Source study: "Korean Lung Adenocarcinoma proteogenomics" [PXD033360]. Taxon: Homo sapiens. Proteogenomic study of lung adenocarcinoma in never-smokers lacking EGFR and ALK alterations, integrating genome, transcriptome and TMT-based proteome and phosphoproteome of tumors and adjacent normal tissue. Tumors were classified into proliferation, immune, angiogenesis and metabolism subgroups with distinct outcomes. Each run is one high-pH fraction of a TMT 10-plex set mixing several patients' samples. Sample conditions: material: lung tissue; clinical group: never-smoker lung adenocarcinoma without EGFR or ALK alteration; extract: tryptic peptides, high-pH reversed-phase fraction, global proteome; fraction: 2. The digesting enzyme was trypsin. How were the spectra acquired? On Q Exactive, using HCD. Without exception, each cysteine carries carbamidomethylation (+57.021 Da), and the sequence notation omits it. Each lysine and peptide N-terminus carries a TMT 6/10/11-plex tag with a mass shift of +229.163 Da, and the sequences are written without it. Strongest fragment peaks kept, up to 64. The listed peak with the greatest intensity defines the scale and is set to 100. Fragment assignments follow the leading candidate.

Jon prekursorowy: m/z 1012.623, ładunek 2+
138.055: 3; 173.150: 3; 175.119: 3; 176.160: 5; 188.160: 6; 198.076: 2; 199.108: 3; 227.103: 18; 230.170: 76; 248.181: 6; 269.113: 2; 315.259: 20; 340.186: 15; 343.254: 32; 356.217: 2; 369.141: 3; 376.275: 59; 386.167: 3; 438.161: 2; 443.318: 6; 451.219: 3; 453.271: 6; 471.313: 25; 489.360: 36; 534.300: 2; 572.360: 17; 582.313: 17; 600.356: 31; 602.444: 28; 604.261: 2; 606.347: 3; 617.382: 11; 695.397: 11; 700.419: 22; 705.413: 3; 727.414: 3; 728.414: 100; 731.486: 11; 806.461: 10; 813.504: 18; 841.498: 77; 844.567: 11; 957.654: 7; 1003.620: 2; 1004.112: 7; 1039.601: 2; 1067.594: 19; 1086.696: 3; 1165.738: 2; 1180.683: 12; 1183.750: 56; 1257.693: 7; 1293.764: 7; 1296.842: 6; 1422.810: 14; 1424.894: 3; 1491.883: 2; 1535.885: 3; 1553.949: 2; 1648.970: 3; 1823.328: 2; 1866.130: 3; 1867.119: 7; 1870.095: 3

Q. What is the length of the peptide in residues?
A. Residues: 13.

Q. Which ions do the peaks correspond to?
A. y1 +K 376.275, y2 +I 489.360, y3 +I 602.444, y4 +E 731.486, y5 +L 844.567, y6 +L 957.654, y7 +E 1086.696, y8 +P 1183.750, y9 +L 1296.842, y10 +Q 1424.894, y11 +E 1553.949, b1 +L 343.254, b2 +Q 471.313, b3 +E 600.356, b4 +Q 728.414, b5 +L 841.498, b7 +PE 1067.594, b8 +L 1180.683, b9 +L 1293.764, b10 +E 1422.810, b11 +I 1535.885, b12 +I 1648.970, y8-H2O 1165.738, a1 315.259, a2 443.318, a3 572.360, a4 700.419, a5 813.504, a7 1039.601, precursor-H2O++ 1003.620, precursor-NH3++ 1004.112, internal-PE-CO 199.108, internal-PE 227.103, internal-LPE 340.186, internal-ELL 356.217, internal-QEQ 386.167, internal-LPEL 453.271, internal-PELLE 582.313, internal-PELLEI 695.397, intact tag 230.170

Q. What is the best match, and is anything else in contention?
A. LQEQLPELLEIIK
Chance of being right: 99%
Runners-up: none found

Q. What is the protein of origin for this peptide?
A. Conserved oligomeric Golgi complex subunit 2 (COG2, Q14746), residues 523 to 535.